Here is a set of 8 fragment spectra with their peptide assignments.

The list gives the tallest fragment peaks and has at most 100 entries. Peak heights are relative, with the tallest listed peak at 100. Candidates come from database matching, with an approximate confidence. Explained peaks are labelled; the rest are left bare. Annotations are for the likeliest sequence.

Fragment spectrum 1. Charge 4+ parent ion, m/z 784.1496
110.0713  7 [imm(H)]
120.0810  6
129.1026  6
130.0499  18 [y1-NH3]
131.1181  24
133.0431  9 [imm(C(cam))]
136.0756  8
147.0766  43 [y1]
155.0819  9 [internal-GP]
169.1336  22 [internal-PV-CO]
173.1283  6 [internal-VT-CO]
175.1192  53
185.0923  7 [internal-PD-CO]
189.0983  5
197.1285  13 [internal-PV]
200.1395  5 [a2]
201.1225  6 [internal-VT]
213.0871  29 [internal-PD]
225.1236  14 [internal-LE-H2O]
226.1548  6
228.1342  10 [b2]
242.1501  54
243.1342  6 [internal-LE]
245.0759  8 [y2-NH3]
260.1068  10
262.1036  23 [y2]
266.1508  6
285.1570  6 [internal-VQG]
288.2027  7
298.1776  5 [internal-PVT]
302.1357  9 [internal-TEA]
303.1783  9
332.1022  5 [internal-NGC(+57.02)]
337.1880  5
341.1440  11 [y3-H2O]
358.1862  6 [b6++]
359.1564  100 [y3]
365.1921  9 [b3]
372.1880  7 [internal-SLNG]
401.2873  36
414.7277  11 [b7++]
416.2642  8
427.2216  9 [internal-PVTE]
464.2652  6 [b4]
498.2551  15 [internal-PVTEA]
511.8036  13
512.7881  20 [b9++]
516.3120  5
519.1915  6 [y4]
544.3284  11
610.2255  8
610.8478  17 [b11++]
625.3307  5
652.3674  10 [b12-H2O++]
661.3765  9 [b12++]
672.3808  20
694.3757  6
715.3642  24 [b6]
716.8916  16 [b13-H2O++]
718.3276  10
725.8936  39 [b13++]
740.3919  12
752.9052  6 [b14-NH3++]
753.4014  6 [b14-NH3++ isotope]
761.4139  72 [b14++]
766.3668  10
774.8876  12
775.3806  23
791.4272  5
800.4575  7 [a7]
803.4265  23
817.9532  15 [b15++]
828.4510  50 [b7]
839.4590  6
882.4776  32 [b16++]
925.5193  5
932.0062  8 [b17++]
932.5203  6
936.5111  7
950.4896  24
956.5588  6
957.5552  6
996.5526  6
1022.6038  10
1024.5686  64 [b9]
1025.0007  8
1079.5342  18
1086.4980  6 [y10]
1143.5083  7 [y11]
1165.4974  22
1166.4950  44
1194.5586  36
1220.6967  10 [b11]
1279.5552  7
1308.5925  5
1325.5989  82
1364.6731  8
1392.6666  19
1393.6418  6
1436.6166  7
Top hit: NIHVNHIPVPVTEALEVQGPVSLNGC(+57.02)PDQ (very strong)
Modified residues: carbamidomethylation on C26
Formula: C136H217N39O44S
Backbone bonds with an ion: 19 of 28
Order not fixed by the main ion series: N1-I2, N5-H6, P8-V9, P10-V11, P20-G25

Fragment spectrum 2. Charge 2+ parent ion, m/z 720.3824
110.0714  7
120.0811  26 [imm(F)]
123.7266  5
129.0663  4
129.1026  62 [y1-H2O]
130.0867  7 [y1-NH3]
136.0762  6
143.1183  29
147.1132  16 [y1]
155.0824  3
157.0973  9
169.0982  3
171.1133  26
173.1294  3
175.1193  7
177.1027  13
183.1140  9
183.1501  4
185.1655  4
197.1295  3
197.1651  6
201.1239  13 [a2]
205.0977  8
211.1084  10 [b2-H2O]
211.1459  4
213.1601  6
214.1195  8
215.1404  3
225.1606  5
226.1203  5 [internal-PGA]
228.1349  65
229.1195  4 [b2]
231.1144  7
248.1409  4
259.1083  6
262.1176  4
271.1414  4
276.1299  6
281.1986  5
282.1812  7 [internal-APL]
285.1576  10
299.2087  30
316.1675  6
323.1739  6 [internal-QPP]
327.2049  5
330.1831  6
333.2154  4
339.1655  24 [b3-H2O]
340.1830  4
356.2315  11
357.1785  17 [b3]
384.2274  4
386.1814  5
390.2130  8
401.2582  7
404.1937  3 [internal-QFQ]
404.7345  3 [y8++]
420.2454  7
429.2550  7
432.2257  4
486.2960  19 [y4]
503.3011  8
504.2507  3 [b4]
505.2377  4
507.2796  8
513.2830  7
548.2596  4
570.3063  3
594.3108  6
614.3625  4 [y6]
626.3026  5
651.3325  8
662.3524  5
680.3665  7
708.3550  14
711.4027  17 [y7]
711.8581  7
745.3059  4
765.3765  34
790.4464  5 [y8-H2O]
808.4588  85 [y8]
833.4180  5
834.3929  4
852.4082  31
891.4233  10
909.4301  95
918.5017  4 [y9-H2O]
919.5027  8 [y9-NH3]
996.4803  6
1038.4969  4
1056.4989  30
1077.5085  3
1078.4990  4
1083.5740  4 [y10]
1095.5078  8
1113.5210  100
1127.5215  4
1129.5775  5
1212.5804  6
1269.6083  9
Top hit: EVQFQPPGAPLEK (very strong)
Modified residues: none
Formula: C66H102N16O20
Backbone bonds with an ion: 8 of 12
Order not fixed by the main ion series: E1-V2, G8-A9, P10-E12

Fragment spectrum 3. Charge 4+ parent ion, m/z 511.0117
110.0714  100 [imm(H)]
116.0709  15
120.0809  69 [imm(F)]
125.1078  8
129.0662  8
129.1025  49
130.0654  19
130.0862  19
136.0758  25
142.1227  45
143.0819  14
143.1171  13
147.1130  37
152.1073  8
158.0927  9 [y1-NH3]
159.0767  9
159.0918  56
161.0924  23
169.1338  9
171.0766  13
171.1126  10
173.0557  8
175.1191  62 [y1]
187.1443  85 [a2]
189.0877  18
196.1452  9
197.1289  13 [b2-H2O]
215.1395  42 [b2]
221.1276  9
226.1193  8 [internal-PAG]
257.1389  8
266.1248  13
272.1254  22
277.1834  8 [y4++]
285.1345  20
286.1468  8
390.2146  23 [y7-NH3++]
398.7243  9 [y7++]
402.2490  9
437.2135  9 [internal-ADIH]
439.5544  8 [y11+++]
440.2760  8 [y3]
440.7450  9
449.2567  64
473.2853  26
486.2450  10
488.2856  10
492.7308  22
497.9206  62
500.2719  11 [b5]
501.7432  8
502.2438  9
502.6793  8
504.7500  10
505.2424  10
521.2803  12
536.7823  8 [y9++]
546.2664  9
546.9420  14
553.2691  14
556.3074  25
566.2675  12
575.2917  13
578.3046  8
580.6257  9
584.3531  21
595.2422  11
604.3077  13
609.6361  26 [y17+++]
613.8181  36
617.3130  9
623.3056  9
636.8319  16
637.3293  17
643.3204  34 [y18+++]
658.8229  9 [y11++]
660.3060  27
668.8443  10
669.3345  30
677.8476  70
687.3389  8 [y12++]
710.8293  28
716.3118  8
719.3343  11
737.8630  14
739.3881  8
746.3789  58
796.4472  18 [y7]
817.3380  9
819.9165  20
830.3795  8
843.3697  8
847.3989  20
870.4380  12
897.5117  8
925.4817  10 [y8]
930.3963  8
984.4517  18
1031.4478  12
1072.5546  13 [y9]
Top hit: ITGLDPAGPM(+15.99)FEGADIHKR (very strong)
Modified residues: oxidation on M10
Formula: C89H141N25O28S
Backbone bonds with an ion: 11 of 18
Order not fixed by the main ion series: G3-D5, P6-A7, P9-M10, G13-D15, H17-K18

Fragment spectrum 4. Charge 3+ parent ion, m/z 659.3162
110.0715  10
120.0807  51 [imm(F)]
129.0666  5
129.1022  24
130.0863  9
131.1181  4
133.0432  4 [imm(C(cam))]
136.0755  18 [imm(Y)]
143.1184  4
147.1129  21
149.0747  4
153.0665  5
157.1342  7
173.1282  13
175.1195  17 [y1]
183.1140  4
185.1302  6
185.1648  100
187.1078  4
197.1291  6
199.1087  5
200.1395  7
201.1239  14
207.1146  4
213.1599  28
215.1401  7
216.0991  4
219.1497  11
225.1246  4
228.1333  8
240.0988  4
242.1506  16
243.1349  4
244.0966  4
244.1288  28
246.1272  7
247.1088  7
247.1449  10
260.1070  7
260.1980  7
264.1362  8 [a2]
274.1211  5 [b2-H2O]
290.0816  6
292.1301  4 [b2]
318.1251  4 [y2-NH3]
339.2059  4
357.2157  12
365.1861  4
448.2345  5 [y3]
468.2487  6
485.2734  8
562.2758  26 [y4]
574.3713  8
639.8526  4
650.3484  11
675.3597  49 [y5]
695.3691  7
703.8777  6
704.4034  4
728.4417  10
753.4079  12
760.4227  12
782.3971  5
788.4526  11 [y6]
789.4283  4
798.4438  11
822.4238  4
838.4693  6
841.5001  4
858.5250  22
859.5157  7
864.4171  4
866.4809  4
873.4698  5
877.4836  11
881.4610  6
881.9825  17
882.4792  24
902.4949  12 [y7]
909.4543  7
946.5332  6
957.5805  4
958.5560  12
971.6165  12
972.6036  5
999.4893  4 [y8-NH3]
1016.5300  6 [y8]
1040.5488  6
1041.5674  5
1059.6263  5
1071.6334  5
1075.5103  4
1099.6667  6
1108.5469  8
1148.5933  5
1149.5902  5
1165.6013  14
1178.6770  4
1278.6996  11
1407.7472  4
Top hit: QYFSSSM(+15.99)LNNIINLC(+57.02)R (very strong)
Modified residues: oxidation on M7 and carbamidomethylation on C15
Formula: C84H134N24O27S2
Backbone bonds with an ion: 8 of 15
Order not fixed by the main ion series: Q1-Y2, F3-L8, L14-C15

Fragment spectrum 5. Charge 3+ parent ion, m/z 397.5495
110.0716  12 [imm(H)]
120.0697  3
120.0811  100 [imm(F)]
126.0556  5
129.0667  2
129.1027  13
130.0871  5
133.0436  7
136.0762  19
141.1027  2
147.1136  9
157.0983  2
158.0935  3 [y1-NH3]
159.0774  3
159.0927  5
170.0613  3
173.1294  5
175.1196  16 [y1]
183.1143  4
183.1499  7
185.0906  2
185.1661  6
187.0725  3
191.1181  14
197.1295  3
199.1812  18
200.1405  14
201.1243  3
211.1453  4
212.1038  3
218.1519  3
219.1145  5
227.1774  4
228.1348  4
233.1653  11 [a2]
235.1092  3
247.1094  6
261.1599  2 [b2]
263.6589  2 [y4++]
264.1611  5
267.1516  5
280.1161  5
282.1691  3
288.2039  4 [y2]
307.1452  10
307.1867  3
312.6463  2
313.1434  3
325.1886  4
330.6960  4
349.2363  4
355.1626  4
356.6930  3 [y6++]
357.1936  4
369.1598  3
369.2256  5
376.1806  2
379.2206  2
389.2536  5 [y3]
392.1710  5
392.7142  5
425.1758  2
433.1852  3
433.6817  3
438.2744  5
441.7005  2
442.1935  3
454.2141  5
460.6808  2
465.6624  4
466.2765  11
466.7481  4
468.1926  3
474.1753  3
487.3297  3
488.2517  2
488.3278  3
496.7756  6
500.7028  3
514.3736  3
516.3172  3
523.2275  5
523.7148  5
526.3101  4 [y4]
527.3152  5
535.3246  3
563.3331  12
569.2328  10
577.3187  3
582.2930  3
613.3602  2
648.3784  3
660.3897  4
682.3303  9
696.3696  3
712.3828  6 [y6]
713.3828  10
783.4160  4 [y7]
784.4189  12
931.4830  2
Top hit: LFFAGEHTIR (very strong)
Modified residues: none
Formula: C56H83N15O14
Backbone bonds with an ion: 7 of 9
Order not fixed by the main ion series: L1-F2, G5-E6

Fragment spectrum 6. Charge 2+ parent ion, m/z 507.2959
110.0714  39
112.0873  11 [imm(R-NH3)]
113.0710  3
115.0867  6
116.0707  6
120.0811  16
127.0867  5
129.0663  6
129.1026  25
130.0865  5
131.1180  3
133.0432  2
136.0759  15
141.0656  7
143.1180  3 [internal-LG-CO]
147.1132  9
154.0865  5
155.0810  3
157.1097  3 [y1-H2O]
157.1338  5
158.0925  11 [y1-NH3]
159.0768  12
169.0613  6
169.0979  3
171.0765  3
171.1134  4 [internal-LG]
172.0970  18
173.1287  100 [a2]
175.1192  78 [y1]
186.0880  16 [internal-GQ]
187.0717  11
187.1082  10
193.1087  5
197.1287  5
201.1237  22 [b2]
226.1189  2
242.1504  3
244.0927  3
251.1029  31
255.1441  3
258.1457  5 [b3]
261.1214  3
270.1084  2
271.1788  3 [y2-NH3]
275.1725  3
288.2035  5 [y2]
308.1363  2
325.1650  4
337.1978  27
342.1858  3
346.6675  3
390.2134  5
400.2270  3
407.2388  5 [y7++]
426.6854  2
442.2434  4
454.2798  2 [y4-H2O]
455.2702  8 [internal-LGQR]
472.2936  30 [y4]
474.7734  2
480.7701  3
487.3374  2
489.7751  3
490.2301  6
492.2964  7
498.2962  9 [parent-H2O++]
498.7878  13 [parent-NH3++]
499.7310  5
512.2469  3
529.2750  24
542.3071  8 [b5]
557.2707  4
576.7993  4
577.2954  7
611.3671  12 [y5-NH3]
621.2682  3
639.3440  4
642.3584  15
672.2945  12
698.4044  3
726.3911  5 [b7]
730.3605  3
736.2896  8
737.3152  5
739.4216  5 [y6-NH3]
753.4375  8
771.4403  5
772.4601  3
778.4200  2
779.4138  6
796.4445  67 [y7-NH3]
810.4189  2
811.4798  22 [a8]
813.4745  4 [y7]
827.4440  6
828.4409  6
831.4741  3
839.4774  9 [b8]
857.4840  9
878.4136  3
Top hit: SLGQRPSLR (strong)
Modified residues: none
Formula: C42H76N16O13
Backbone bonds with an ion: 5 of 8
Order not fixed by the main ion series: S1-L2, Q4-R5, P6-S7

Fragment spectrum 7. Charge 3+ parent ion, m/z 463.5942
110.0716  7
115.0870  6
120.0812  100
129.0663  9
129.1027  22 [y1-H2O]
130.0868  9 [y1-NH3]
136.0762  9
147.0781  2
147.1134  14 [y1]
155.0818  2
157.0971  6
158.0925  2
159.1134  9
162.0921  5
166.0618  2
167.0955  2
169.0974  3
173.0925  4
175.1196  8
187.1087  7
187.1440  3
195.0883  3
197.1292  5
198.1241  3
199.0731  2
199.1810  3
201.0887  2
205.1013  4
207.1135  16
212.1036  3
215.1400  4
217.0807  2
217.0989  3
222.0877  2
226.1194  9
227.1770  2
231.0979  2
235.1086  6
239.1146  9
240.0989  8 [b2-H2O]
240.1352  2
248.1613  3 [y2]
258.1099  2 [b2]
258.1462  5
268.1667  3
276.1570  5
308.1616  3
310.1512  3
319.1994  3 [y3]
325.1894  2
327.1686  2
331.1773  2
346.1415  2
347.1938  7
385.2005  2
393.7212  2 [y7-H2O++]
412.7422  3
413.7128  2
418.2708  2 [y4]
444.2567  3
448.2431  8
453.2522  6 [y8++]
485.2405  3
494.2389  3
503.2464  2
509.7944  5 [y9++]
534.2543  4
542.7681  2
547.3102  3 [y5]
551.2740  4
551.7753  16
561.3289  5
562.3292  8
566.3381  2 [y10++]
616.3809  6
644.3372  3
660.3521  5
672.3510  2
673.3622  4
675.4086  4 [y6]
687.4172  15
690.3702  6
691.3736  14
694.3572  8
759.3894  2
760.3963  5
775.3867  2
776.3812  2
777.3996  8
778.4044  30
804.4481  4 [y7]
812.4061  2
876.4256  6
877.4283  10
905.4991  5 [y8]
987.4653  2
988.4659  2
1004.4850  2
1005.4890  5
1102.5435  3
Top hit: EQILTEKEVATK (strong)
Modified residues: none
Formula: C60H105N15O22
Backbone bonds with an ion: 10 of 11
Order not fixed by the main ion series: E1-Q2

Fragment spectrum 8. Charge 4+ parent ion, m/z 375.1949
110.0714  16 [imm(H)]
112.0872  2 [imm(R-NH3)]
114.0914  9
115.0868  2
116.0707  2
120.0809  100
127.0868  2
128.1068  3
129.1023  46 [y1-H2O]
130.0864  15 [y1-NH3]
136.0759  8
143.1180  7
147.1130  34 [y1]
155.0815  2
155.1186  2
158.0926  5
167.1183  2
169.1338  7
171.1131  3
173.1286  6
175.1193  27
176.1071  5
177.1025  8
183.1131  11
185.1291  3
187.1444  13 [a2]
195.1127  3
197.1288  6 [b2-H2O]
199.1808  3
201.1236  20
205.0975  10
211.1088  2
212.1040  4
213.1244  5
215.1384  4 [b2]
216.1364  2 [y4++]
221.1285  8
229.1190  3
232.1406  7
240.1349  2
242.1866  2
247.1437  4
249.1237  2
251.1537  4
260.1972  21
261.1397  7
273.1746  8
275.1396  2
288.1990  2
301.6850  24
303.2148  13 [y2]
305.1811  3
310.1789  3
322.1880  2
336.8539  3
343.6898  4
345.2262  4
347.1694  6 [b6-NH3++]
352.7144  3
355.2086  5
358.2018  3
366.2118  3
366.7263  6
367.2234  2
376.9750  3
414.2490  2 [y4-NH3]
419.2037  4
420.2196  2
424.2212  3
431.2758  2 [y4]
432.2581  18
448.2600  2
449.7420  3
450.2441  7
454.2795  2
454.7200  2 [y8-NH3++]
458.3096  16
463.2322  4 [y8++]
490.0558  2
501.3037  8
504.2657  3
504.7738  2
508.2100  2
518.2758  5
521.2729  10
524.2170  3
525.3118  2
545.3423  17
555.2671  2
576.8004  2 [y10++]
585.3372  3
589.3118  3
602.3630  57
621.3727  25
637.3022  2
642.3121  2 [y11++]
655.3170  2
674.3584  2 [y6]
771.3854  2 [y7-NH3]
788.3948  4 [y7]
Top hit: TLMNLHNNEAGRK (very strong)
Modified residues: none
Formula: C61H104N22O20S
Backbone bonds with an ion: 8 of 12
Order not fixed by the main ion series: T1-L2, N4-L5, N8-E9, A10-G11

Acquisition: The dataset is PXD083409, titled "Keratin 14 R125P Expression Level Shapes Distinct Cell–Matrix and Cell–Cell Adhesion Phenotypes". Sample origin: Homo sapiens. Proteins were cut into peptides with trypsin. These spectra were measured on Q Exactive HF.